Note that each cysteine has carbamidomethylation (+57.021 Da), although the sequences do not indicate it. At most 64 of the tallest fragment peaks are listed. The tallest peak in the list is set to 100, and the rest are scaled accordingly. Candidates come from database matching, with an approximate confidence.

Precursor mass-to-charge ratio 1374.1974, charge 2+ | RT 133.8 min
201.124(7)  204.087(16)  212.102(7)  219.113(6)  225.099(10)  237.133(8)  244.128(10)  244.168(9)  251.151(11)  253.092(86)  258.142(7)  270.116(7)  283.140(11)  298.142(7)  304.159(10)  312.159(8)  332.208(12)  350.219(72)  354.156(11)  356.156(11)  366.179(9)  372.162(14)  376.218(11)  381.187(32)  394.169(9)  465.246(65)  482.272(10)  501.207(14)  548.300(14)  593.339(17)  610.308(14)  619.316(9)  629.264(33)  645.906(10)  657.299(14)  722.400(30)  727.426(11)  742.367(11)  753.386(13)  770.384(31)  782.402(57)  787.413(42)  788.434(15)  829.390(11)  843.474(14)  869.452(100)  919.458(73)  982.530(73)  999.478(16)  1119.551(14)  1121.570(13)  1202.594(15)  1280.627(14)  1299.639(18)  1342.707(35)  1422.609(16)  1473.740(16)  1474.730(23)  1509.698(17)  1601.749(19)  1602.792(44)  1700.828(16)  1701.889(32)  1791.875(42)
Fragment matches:
376.22: y3
548.30: y5
782.40: y7
919.46: y8
350.22: b3
465.25: b4
593.34: b5
869.45: b7
982.53: b8
258.14: y2-NH3
1202.59: y11-H2O
332.21: b3-H2O
722.40: b6-H2O
366.18: int(IHD)
381.19: int(HDK)
ID: VIHDKFEIVEGLM[Oxidation]TTVHSFTATQK
Confidence: 90%
Molecular formula: C123H195N31O38S
Theoretical neutral mass: 2746.4000 Da
Share of listed intensity explained: 41%
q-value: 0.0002
Order not shown by the fragments: V1-H3, F6-E7, V9-V16, S18-F19, T20-A21, T22-K24

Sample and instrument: Species: Schistosoma mansoni. Conditions of this sample: material: male head; time: adult, 45 days after mouse infection; sex: male. Enzymatic digestion was performed using trypsin.